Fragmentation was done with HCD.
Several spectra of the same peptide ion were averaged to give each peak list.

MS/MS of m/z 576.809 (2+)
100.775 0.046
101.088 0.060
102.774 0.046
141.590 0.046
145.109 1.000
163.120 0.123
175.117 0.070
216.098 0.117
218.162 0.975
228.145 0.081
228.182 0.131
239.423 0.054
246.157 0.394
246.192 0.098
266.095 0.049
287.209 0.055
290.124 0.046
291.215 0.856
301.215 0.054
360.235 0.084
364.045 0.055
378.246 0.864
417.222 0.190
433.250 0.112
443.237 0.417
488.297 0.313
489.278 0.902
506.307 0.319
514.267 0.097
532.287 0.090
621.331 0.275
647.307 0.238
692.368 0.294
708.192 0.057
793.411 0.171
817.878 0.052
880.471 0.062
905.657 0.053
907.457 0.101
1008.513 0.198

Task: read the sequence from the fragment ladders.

A precursor at m/z 576.809 with charge 2+ means a neutral mass of 1151.603 Da.

Here is the y series, read from the C-terminus and starting from water plus a proton (19.018):
y1 291.215: +272.197 = K(+144.10)
y2 378.246: +87.031 = S
y3 506.307: +128.061 = Q
y4 621.331: +115.024 = D
y5 692.368: +71.037 = A
y6 793.411: +101.043 = T
y7 907.457: +114.046 = N
Step from the last y ion to MH+: 245.15 = T with the terminal +144.10

The b-ion series, read from the N-terminus, with a start of 1.007 (one proton):
b1 246.157: +245.150 = T with the terminal +144.10
b 532.287: +286.130 = a stretch that the mass alone does not identify
b 647.307: +115.020 = D
From the end of the b ladder to the whole peptide (MH+, less water): 487.29 = a stretch that the mass alone does not identify

Peptide: (itraq4)-TNTADQSK(itraq4) | calculated mass: 1151.603 Da.

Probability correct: 99%
Peak identities: {"145.11": "cleaved tag", "216.10": "internal NT", "218.16": "a1", "246.16": "b1", "291.22": "y1", "360.24": "y2-H2O", "378.25": "y2", "433.25": "a3", "443.24": "b3-H2O", "488.30": "y3-H2O", "489.28": "y3-NH3", "506.31": "y3", "532.29": "b4", "621.33": "y4", "647.31": "b5", "692.37": "y5", "793.41": "y6", "907.46": "y7"}